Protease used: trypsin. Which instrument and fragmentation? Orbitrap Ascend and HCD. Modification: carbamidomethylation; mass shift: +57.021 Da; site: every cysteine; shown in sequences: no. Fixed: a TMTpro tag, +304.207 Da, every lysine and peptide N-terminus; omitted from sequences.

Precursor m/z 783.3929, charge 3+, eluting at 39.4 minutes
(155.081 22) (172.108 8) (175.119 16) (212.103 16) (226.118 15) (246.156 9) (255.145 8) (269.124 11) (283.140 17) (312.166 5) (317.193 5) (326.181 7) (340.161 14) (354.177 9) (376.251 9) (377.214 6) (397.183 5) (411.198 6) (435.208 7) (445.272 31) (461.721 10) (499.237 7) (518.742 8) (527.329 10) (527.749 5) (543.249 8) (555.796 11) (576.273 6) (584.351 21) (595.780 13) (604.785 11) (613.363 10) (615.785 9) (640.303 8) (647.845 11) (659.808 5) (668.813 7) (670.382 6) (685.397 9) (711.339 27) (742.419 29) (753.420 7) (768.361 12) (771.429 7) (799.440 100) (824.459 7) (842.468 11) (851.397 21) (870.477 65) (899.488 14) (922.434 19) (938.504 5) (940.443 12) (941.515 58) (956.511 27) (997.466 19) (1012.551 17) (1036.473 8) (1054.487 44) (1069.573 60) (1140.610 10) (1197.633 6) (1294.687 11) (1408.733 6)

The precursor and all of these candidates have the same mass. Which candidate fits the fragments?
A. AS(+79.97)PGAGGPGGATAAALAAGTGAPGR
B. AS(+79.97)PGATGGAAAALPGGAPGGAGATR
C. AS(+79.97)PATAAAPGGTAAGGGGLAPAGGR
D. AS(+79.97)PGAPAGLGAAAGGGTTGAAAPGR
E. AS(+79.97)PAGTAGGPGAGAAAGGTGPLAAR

Candidate E, AS(+79.97)PAGTAGGPGAGAAAGGTGPLAAR. b and y ions matched to peaks: 9 for A, 8 for B, 5 for C, 5 for D and 25 for E.

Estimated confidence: high
Marked peaks: 155.08 [GP internal] | 175.12 [y(1)] | 212.10 [GGP internal] | 226.12 [PAG internal] | 246.16 [y(2)] | 269.12 [GGPG internal] | 283.14 [AGGP internal] | 317.19 [y(3)] | 354.18 [PGAGA internal] | 376.25 [b(1)] | 445.27 [b(2)-98] | 527.33 [y(5)] | 543.25 [b(2)] | 584.35 [y(6)] | 613.36 [b(4)-98] | 640.30 [b(3)] | 647.85 [y(16)(2+)] | 670.38 [b(5)-98] | 685.40 [y(7)] | 711.34 [b(4)] | 742.42 [y(8)] | 768.36 [b(5)] | 771.43 [b(6)-98] | 799.44 [y(9)] | 842.47 [b(7)-98] | 851.40 [b(6)-18] | 870.48 [y(10)] | 899.49 [b(8)-98] | 922.43 [b(7)-18] | 940.44 [b(7)] | 941.52 [y(11)] | 956.51 [b(9)-98] | 997.47 [b(8)] | 1012.55 [y(12)] | 1036.47 [b(9)-18] | 1054.49 [b(9)] | 1069.57 [y(13)] | 1140.61 [y(14)] | 1197.63 [y(15)] | 1294.69 [y(16)] | 1408.73 [y(18)]